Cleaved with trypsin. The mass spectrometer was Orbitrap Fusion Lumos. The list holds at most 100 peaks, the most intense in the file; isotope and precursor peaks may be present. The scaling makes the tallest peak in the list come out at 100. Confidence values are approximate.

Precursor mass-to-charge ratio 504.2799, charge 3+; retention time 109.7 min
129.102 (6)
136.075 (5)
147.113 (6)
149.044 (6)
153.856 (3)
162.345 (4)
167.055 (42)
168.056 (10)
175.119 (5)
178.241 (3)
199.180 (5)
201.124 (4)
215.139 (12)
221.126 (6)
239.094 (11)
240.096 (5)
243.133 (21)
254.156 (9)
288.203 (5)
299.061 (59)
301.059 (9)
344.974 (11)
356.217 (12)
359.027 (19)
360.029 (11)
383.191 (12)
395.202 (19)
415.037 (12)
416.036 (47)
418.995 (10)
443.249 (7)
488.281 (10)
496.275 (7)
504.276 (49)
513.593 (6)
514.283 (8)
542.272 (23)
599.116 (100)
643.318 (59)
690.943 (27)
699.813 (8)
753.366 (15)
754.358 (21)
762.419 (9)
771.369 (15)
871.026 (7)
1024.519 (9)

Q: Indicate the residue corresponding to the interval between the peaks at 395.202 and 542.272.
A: Gap 147.070: phenylalanine (F), residue mass 147.068.

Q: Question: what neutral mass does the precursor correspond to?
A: 1509.818 Da, from (m/z − 1.00728) × 3.

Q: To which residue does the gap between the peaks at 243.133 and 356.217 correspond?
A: The match is leucine or isoleucine (L/I): gap 113.084, residue mass 113.084.

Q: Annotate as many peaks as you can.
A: y1+ +R (175.119) | y3+ +GY (395.202) | y4+ +F (542.272) | y5+ +T (643.318) | y6+ +Q (771.369) | b2+ +LE (243.133) | b3+ +L (356.217) | y6-H2O+ (753.366) | y9-H2O+ (1024.519) | a2+ (215.139) | prec+++ (504.276) | internal ELLS (443.249) | imm Y (136.075)

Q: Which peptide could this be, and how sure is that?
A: LELLSALQTFGYR
Confidence: secure

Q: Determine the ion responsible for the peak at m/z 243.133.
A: mz=243.133; ion=b2+; description=the first 2 residues (LE), charge 1+

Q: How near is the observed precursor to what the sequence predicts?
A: The deviation from the calculated m/z of 504.2803 is -0.8 ppm.